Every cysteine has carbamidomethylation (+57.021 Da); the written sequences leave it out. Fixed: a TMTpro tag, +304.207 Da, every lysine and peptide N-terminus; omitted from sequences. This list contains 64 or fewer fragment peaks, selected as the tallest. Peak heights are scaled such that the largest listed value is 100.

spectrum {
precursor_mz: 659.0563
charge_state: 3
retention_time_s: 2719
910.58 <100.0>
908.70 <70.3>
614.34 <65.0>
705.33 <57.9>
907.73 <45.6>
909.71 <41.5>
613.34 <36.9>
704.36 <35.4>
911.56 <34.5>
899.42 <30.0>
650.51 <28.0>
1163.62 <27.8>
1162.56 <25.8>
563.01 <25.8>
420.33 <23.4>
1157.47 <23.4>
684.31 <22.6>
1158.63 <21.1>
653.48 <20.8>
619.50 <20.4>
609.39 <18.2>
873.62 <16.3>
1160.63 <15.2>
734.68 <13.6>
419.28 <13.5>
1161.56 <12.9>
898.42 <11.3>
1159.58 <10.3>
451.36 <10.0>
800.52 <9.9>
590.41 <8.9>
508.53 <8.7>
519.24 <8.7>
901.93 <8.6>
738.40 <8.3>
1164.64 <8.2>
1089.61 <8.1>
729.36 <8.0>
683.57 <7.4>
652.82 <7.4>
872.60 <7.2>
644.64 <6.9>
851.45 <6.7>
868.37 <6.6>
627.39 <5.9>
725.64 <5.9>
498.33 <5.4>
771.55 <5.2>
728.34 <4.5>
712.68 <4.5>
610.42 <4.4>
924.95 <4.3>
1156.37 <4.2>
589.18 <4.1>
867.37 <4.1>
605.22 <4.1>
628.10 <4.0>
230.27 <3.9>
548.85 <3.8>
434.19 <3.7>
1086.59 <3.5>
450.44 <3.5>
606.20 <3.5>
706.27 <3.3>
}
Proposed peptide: EKEELETGK - 90%
Modified residues: only the fixed ones | Formula: C68[13C]21H150N14[15N]6O28 | Calculated monoisotopic mass: 1974.1455 Da | Error: +0.8 ppm | Cleavages seen: 7 of 8 | From protein: Eukaryotic translation initiation factor 5B (EIF5B, O60841) | Residues: 255-263 | Species: Homo sapiens | Neutral mass: 1974.147 Da | Stretches of unproven order: K2-E3
Peak annotations: {"y1": 451.36, "b3^2": 498.33, "y2": 508.53, "b4^2": 563.01, "y3": 609.39, "y3+i": 610.42, "b5^2": 619.50, "b6^2": 684.31, "b7^2": 734.68, "y4": 738.40, "y8^2": 771.55, "y5": 851.45}

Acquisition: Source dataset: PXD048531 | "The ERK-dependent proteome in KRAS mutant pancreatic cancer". The sample was taken from Homo sapiens. Urea lysis, reduction/alkylation, LysC/trypsin digestion, TMTpro 16-plex labelling, high-pH RP fractionation (24 proteome fractions; Fe-NTA then TiO2 phosphoenrichment), nanoLC C18 120 min on Orbitrap Fusion Lumos, SPS-MS3 for proteome, HCD MS2 for phosphoproteome. Protein digestion was performed with trypsin. Data were collected with CID fragmentation on Orbitrap Fusion Lumos. Fragment masses are of low resolution, good to about 0.5 m/z.